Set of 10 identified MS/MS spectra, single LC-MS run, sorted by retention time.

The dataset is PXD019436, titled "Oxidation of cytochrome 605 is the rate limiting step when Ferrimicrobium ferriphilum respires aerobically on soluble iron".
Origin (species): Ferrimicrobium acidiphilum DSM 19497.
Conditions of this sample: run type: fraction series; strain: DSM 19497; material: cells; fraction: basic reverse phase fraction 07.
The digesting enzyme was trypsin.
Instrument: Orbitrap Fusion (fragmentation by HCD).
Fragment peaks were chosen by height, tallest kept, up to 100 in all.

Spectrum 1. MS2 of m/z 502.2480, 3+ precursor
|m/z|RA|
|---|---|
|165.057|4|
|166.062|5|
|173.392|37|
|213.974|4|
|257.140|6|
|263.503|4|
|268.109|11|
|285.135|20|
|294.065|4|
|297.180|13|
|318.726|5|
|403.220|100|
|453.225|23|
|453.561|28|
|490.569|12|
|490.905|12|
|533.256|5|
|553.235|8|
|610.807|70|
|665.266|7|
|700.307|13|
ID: FHGVSGDPDYVRR
Estimated confidence: 0.85
Alternatives: nothing close
PTMs: none | Protein: General stress protein 69 (yhdN3, A0A0D8FR33) | Species: Ferrimicrobium acidiphilum | Cleavage: one end was not made by the enzyme
Ions assigned:
a2	257.14
b2	285.14
y4²⁺	297.18
y6²⁺	403.22
y12³⁺	453.23
y12³⁺ 13C	453.56
y11²⁺	610.81
b7	700.31

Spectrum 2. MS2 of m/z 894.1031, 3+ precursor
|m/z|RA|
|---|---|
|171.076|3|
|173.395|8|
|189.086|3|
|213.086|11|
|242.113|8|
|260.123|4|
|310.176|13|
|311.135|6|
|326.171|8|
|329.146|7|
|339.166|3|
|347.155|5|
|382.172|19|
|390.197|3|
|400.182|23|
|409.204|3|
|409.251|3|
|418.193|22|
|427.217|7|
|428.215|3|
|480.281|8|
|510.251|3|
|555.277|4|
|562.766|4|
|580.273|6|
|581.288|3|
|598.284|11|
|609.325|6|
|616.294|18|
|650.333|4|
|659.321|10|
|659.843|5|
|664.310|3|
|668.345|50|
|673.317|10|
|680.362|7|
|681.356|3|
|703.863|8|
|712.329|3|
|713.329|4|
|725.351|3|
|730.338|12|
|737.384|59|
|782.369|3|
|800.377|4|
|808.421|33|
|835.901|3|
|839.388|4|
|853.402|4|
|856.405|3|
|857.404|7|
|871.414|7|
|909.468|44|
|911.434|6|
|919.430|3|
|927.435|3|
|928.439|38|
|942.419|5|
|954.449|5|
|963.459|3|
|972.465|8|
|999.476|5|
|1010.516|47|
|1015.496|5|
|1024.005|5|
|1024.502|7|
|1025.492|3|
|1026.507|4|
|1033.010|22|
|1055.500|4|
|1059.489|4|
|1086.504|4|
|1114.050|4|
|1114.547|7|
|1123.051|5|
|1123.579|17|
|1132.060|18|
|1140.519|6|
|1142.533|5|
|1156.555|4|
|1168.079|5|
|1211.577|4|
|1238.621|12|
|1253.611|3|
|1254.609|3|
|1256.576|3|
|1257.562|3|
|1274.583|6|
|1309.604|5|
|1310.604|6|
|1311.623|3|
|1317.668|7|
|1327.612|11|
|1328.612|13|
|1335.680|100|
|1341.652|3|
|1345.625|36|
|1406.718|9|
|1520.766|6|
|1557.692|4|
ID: TSASAPTPSATSTNAPDLTTAGAQ(+0.98)AVYK
Estimated confidence: 0.99
Alternatives: nothing close
PTMs: deamidation on Q24 | Protein: Oligopeptide-binding protein AppA (appA1, A0A0D8FR19) | Species: Ferrimicrobium acidiphilum
Ions assigned:
b2-H2O	171.08
b2	189.09
int(PD)	213.09
b3-H2O	242.11
b3	260.12
y2	310.18
int(PDL)	326.17
b4-H2O	329.15
b4	347.16
a5	390.20
b5-H2O	400.18
b5	418.19
int(PDLT)	427.22
y4	480.28
int(PTPSAT)	555.28
b7-H2O	598.28
y5	609.33
b7	616.29
y13²⁺	668.35
y6	680.36
y14²⁺	703.86
y7	737.38
b9-H2O	782.37
b9	800.38
y8	808.42
b10-H2O	853.40
b10	871.41
y9	909.47
b11-H2O	954.45
b11	972.47
y10	1010.52
y21-H2O²⁺	1024.01
y21-NH3²⁺	1024.50
y21²⁺	1033.01
b12	1059.49
y23-H2O²⁺	1123.05
y23²⁺	1132.06
b13-H2O	1142.53
y12	1238.62
b14-H2O	1256.58
b14-NH3	1257.56
b14	1274.58
y13-H2O	1317.67
b15-H2O	1327.61
b15-H2O 13C	1328.61
y13	1335.68
b15	1345.63
y14	1406.72
y15	1520.77
b17	1557.69

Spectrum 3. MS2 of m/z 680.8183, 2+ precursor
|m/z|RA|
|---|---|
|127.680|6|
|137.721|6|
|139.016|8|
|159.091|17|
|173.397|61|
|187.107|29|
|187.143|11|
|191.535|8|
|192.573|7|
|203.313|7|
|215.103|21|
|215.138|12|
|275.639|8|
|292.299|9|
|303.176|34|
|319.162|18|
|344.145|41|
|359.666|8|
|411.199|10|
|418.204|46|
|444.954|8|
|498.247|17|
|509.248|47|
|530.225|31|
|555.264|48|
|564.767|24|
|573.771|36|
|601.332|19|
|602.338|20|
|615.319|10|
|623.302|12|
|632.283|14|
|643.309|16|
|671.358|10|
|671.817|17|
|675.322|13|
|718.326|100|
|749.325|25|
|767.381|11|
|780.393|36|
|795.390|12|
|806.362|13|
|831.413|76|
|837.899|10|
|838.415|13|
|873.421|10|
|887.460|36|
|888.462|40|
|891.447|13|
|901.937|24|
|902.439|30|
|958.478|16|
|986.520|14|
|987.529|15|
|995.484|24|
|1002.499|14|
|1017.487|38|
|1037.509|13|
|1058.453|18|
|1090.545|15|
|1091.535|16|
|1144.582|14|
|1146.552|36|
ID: N(+0.98)VEWLYHN(+0.98)GAR
Estimated confidence: 0.99
Alternatives: nothing close
PTMs: deamidation on N1 and deamidation on N8 | Protein: p-aminobenzoate N-oxygenase AurF (FEAC_14740, A0A0D8FUP8) | Species: Ferrimicrobium acidiphilum
Ions assigned:
W immonium	159.09
a2	187.11
b2	215.10
y3	303.18
b3	344.15
y6²⁺	359.67
y4	418.20
y8²⁺	509.25
b4	530.23
y5	555.26
y9-H2O²⁺	564.77
y9²⁺	573.77
y10²⁺	623.30
b5	643.31
precursor-H2O²⁺	671.82
y6	718.33
b6	806.36
y7	831.41
y8	1017.49
b8	1058.45

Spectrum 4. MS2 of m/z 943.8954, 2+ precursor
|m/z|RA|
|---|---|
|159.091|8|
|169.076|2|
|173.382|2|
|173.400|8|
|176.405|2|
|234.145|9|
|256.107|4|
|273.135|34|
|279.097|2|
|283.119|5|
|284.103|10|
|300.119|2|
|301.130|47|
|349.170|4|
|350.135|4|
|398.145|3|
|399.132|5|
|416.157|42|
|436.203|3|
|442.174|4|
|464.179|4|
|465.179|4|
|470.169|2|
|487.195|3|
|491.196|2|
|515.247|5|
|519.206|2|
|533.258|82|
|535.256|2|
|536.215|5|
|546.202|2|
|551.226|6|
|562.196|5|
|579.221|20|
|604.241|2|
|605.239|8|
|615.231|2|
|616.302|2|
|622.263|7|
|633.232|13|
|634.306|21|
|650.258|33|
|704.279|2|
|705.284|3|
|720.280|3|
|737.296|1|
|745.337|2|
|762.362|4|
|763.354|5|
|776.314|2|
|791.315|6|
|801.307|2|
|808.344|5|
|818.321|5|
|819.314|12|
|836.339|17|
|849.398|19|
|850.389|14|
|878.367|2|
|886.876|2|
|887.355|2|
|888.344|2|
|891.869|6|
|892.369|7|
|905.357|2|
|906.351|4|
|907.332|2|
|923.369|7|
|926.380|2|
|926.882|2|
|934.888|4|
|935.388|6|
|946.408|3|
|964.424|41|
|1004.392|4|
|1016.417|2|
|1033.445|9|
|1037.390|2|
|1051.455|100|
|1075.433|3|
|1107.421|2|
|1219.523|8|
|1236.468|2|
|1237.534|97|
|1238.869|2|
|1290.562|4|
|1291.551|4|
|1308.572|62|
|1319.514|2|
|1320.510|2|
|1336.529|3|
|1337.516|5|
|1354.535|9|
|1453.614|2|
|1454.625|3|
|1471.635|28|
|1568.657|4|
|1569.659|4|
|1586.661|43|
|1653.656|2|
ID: NWDYAWSN(+0.98)SQTPSDSK
Estimated confidence: 0.85
Alternatives: NWDYAWSNSQ(+0.98)TPSDSK (prob. 0.10)
PTMs: deamidation on N8 | Protein: Putative ABC transporter-binding protein (FEAC_27220, A0A0D8FQH5) | Species: Ferrimicrobium acidiphilum
Ions assigned for the leading candidate:
W immonium	159.09
y2	234.15
a2	273.14
int(DY)	279.10
b2-H2O	283.12
b2-NH3	284.10
int(PSD)	300.12
b2	301.13
y3	349.17
int(DYA)	350.14
b3-H2O	398.15
b3-NH3	399.13
b3	416.16
y4	436.20
int(WDY)	465.18
y5-H2O	515.25
y5	533.26
int(WDYA)	536.22
a4	551.23
b4-NH3	562.20
b4	579.22
a5	622.26
b5-NH3	633.23
y6	634.31
b5	650.26
y7-NH3	745.34
y7	762.36
a6	808.34
b6-H2O	818.32
b6-NH3	819.31
b6	836.34
y8	849.40
y15-NH3²⁺	878.37
y15²⁺	886.88
b7-H2O	905.36
b7-NH3	906.35
b7	923.37
precursor-H2O²⁺	934.89
precursor-NH3²⁺	935.39
y9-H2O	946.41
y9	964.42
y10-H2O	1033.45
y10	1051.46
b9-H2O	1107.42
y11-H2O	1219.52
b10-NH3	1236.47
y11	1237.53
y12-H2O	1290.56
y12-NH3	1291.55
y12	1308.57
b11-H2O	1336.53
b11-NH3	1337.52
b11	1354.54
y13-H2O	1453.61
y13-H2O 13C	1454.63
y13	1471.64
y14-H2O	1568.66
y14-H2O 13C	1569.66
y14	1586.66
b14	1653.66

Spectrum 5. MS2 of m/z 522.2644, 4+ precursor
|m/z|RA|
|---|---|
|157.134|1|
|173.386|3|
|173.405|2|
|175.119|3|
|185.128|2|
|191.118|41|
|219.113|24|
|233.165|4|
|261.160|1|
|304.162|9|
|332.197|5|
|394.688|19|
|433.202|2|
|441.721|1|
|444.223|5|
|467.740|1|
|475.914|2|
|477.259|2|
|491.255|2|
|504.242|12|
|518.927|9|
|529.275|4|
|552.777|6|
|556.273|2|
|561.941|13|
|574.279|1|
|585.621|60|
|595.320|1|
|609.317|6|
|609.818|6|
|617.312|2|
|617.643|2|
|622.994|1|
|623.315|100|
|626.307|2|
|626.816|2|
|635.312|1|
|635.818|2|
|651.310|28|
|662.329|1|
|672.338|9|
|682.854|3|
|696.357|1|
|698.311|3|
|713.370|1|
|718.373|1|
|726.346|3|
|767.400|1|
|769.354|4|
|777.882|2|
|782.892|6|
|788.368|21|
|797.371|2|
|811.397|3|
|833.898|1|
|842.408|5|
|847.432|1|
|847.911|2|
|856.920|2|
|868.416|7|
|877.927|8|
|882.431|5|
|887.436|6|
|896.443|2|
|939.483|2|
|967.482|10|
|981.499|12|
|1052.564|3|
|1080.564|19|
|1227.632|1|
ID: AFLAEERPDAVVHFAEQ(+0.98)R
Estimated confidence: 0.99
Alternatives: nothing close
PTMs: deamidation on Q17 | Protein: NAD dependent epimerase/dehydratase family protein (FEAC_10160, A0A0D8FYD1) | Species: Ferrimicrobium acidiphilum
Ions assigned:
int(LA-CO)	157.13
y1	175.12
int(LA)	185.13
a2	191.12
b2	219.11
int(FL-CO)	233.17
int(FL)	261.16
y2	304.16
b3	332.20
y6²⁺	394.69
y3	433.20
y7²⁺	444.22
y16⁴⁺	467.74
y12³⁺	475.91
y4	504.24
y13³⁺	518.93
y9²⁺	529.28
y14³⁺	561.94
y15³⁺	585.62
y16³⁺	623.32
y11-H2O²⁺	626.31
y11²⁺	635.31
y5	651.31
y17³⁺	672.34
y12²⁺	713.37
b13²⁺	718.37
y13²⁺	777.88
y6	788.37
y14-NH3²⁺	833.90
y14²⁺	842.41
y15²⁺	877.93
y7	887.44

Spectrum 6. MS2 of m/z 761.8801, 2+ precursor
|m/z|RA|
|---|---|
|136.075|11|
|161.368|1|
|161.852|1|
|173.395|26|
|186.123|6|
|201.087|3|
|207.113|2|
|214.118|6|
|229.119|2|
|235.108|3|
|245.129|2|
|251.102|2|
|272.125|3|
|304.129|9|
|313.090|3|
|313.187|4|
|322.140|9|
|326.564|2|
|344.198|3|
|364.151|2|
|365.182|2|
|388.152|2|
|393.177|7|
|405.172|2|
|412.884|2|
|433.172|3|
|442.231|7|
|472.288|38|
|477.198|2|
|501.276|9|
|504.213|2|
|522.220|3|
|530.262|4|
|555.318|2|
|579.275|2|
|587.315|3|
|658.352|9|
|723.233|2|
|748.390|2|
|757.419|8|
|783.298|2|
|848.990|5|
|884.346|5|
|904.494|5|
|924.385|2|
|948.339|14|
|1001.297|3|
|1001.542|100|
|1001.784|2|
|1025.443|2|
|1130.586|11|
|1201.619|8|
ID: ASYAQ(+0.98)PFVADPSLR
Estimated confidence: 0.99
Alternatives: nothing close
PTMs: deamidation on Q5 | Protein: Phosphoserine aminotransferase (serC, A0A0D8FYL1) | Species: Ferrimicrobium acidiphilum
Ions assigned:
Y immonium	136.08
int(AQ(+0.98))	201.09
int(YA-CO)	207.11
int(YA)	235.11
int(PF)	245.13
int(SY)	251.10
b3-H2O	304.13
b3	322.14
int(PFV)	344.20
int(YAQ(+0.98))	364.15
a4	365.18
b4	393.18
y4	472.29
y9²⁺	501.28
b5-H2O	504.21
b5	522.22
int(PFVAD)	530.26
y5	587.32
y6	658.35
y7	757.42
y8	904.49
y9	1001.54
y10	1130.59
y11	1201.62

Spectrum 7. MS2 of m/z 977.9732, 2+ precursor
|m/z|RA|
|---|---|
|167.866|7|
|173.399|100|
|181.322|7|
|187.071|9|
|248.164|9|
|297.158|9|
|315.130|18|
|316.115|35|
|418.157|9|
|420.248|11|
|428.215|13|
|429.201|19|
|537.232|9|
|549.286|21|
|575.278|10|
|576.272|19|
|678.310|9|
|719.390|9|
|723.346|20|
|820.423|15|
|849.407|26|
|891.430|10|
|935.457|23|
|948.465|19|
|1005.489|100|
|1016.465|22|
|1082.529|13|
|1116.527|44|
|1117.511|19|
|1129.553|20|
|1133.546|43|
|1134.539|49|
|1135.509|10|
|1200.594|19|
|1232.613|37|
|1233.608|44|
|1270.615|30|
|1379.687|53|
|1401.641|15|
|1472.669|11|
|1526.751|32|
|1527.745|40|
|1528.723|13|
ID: DAQ(+0.98)IFFVQGGGDAVETATK
Estimated confidence: 0.98
Alternatives: nothing close
PTMs: deamidation on Q3 | Protein: L-lysine--8-amino-7-oxononanoate transaminase (bioK2, A0A0D8FS89) | Species: Ferrimicrobium acidiphilum
Ions assigned:
b2	187.07
y2	248.16
b3	316.12
y4	420.25
b4	429.20
y5	549.29
b5	576.27
y7	719.39
b6	723.35
y16²⁺	820.42
y9	891.43
y10	948.47
y11	1005.49
y12-NH3	1116.53
y12	1133.55
y13	1232.61
y13 13C	1233.61
y14	1379.69
y15	1526.75
y15 13C	1527.75

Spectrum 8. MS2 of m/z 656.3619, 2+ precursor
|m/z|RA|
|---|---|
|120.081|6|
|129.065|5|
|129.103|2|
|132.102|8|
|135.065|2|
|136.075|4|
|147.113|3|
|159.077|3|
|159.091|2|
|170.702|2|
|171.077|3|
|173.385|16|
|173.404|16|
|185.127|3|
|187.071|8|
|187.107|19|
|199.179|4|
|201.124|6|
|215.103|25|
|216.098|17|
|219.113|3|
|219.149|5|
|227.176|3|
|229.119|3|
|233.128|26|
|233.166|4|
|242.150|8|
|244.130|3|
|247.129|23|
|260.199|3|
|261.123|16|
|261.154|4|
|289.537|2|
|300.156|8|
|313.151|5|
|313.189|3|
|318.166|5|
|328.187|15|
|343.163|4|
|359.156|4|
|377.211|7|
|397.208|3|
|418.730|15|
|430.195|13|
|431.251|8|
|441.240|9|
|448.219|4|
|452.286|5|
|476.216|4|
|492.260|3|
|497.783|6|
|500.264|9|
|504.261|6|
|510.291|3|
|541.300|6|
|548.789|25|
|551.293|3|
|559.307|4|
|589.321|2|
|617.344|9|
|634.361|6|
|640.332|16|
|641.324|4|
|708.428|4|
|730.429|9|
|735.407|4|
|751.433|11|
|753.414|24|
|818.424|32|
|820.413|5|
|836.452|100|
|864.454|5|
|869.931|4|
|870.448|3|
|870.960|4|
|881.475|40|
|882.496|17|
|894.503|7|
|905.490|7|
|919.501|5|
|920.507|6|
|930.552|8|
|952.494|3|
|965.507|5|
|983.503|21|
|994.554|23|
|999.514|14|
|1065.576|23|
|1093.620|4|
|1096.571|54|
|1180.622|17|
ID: DKDAPILQIADL
Estimated confidence: 0.99
Alternatives: nothing close
PTMs: none | Protein: Electron transfer flavoprotein subunit alpha (etfA, A0A0D8FSW0) | Species: Ferrimicrobium acidiphilum | Cleavage: one end was not made by the enzyme
Ions assigned:
y1	132.10
y2-H2O	229.12
b2	244.13
y2	247.13
y3-H2O	300.16
int(QIA)	313.19
y3	318.17
b3	359.16
b7²⁺	377.21
int(DAPI)	397.21
b4	430.20
y4	431.25
b8²⁺	441.24
int(PILQ)	452.29
b9²⁺	497.78
y5-H2O	541.30
y5	559.31
b6	640.33
b7-H2O	735.41
b7	753.41
b8-NH3	864.45
b8	881.48
b9	994.55
b11	1180.62

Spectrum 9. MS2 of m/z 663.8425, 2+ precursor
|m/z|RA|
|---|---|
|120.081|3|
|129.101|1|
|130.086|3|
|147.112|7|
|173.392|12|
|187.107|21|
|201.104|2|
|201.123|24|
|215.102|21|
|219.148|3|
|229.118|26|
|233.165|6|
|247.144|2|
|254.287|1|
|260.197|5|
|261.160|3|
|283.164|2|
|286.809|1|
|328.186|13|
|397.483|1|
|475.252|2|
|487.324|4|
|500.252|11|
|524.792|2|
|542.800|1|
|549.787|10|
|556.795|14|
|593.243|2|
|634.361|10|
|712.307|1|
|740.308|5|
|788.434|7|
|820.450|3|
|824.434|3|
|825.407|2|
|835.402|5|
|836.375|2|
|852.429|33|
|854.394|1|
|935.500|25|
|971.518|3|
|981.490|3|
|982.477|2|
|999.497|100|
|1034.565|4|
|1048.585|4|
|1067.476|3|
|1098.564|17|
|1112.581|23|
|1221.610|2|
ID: DLVFW(+31.99)M(+15.99)NLLK
Estimated confidence: 0.90
Alternatives: nothing close
PTMs: dioxidation on W5 and oxidation on M6 | Protein: Oligopeptide-binding protein AppA (appA1, A0A0D8FR19) | Species: Ferrimicrobium acidiphilum
Ions assigned:
F immonium	120.08
y1-H2O	129.10
y1-NH3	130.09
y1	147.11
a2	201.12
int(VF-CO)	219.15
b2	229.12
int(VF)	247.14
y2	260.20
b3	328.19
b4	475.25
y4	487.32
y7²⁺	500.25
y8²⁺	549.79
y5	634.36
y6-CH4SO	788.43
y6-NH3	835.40
y6	852.43
y7-CH4SO	935.50
y7-NH3	982.48
y7	999.50
y8-CH4SO	1034.57
b8	1067.48
y8	1098.56

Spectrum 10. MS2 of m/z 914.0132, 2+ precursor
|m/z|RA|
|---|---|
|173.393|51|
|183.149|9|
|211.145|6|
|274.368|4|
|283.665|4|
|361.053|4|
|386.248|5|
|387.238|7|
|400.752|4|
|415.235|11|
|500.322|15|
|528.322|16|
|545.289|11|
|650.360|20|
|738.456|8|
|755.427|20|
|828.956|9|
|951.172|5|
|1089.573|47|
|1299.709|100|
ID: LGFPIPLPGDAFQVLSR
Estimated confidence: 0.90
Alternatives: nothing close
PTMs: none | Protein: Uncharacterized protein (FEAC_14270, A0A0D8FU33) | Species: Ferrimicrobium acidiphilum | Cleavage: one end was not made by the enzyme
Ions assigned:
int(PI-CO)	183.15
int(PI)	211.15
a4	387.24
b4	415.24
a5	500.32
b5	528.32
y10²⁺	545.29
y12²⁺	650.36
b7	738.46
y14²⁺	755.43
y15²⁺	828.96
y10	1089.57
y12	1299.71